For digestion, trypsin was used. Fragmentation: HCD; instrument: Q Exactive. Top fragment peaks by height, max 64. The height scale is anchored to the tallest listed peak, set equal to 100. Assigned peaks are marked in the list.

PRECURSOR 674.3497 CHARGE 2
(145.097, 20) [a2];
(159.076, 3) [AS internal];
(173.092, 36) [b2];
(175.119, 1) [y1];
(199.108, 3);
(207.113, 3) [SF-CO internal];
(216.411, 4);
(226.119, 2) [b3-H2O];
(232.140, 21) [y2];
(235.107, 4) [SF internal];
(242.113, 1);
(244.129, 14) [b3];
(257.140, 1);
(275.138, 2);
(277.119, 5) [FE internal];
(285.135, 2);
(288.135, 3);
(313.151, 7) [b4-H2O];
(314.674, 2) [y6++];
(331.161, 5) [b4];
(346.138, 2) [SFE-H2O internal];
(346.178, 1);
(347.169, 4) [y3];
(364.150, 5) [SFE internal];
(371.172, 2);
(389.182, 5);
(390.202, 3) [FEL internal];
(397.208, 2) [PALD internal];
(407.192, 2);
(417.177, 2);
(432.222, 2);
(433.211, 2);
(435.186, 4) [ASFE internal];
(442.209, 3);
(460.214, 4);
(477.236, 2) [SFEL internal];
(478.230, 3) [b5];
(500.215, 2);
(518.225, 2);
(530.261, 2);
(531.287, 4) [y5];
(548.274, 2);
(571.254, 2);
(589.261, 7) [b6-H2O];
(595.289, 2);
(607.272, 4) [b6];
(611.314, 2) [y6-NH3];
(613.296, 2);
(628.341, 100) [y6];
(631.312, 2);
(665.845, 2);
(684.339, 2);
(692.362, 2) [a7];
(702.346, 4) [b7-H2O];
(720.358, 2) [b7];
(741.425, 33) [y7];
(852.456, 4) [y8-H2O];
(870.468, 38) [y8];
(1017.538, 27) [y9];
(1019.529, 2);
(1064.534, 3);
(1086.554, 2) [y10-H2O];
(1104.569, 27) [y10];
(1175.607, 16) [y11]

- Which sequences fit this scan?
  TAASFELPALDGR 0.99

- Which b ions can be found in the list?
  b2, b3, b4, b5, b6 and b7.